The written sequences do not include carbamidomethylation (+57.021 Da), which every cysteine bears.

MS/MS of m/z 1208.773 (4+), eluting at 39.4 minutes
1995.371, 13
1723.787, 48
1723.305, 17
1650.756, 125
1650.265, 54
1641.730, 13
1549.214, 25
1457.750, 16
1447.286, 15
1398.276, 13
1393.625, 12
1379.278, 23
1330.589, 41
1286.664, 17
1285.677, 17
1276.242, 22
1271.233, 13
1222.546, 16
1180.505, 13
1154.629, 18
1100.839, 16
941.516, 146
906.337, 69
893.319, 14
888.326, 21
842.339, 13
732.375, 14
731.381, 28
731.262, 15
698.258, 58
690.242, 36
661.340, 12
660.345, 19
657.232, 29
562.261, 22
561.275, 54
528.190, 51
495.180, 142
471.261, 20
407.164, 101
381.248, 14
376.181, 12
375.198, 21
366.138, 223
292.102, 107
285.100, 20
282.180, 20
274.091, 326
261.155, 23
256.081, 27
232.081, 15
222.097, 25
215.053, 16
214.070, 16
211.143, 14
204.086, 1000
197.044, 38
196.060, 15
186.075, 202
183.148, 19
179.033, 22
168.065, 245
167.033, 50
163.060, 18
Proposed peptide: M[Oxidation]HYDQSQPPYYN[Glycan:HexNAc4Hex3Fuc1NeuAc1]VTAMNVPIAVWNGGK (fairly high)
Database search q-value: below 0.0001 | Measured neutral mass: 4831.063 Da | Residues the ladder does not order: M1-H2, Y3-Q7, P8-V13, T14-A15, N17-V18, P19-I20, G25-K27
Matched peaks: 204.086 = ox HexNAc | 274.091 = ox NeuAc-H2O | 168.065 = ox HexNAc-2H2O | 366.138 = ox HexHexNAc | 186.075 = ox HexNAc-H2O | 941.516 = y9 | 1650.756 = Y1^2 iso1 | 292.102 = ox NeuAc | 906.337 = b7 | 561.275 = y5 | 1650.265 = Y1^2 | 528.190 = ox Hex2HexNAc | 657.232 = ox HexHexNAcNeuAc | 731.381 = y7 | 261.155 = y3 | 1276.242 = Y4^3 | 375.198 = y4 | 888.326 = b7-H2O | 285.100 = b2 | 282.180 = internal-PIA | 471.261 = y9^2 | 660.345 = y6 | 183.148 = internal-PI-CO | 1154.629 = y11 | 1285.677 = y12 | 1457.750 = y14 | 211.143 = internal-PI | 381.248 = internal-VPIA | 842.339 = b7-CH4SO

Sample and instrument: Proteins were cut into peptides with trypsin. Fragmentation = HCD.